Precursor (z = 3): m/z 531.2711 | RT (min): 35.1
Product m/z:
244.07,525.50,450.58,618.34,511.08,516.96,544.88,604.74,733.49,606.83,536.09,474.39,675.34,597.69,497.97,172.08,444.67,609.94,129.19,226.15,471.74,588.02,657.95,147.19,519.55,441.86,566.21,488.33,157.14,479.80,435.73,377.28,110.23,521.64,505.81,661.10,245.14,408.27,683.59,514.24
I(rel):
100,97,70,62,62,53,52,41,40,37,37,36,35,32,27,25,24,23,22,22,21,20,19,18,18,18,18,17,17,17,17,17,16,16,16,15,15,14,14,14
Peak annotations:
m/z 147.19: y1 +K
m/z 244.07: y2 +P
m/z 733.49: y6
m/z 435.73: y7(2+) +H
m/z 514.24: y9(2+) +VG
m/z 606.83: y11(2+) +GE
m/z 474.39: y13(3+) +AH
m/z 172.08: b2 +[+43.0058]-GA
m/z 566.21: b6
m/z 544.88: b11(2+)
m/z 618.34: b12(2+) +F
m/z 129.19: y1-18
m/z 471.74: b10-18(2+)
m/z 450.58: b13(3+) or y12(3+)
m/z 525.50: prec-18(3+)
m/z 110.23: imm(H)
Call: [+43.0058]-GAAHGEVGHTQFLPK, 80%
Measured neutral mass: 1590.791 Da

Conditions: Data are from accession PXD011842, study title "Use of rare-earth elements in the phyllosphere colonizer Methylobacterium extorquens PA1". In terms of species, the sample is from Methylorubrum extorquens PA1. Digested with trypsin. Mass spectrometer: Orbitrap Fusion. Fragmentation method: HCD. Fragments were measured at unit resolution, so match them within 0.5 m/z.